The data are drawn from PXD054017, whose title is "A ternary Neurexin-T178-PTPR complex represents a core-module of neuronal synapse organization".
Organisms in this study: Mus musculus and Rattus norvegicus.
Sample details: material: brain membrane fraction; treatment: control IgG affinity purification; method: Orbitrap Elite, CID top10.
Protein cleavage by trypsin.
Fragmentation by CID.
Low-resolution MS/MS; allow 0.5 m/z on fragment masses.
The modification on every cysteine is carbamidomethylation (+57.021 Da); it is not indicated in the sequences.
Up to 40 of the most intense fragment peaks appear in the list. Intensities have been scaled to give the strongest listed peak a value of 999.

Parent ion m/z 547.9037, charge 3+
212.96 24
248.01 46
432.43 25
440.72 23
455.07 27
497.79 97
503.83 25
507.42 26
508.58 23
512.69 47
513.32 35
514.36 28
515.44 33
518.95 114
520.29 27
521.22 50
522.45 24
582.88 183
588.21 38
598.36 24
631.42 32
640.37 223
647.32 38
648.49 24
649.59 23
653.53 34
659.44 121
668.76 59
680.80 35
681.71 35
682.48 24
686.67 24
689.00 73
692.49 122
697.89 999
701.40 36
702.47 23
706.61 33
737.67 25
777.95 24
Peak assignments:
248.01  b2
440.72  y7++
497.79  y8++
518.95  y13+++
582.88  y10++
640.37  y11++
697.89  y12++
777.95  y13++
Candidate sequences:
1. SCDDGLNTFRDEGR (probable)
Modified residues: only the fixed ones | Matched intensity: 58% | Backbone bonds with an ion: 6 of 13 | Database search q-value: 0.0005 | Measured neutral mass: 1640.689 Da | Order taken from the database: G5-L6, T8-R14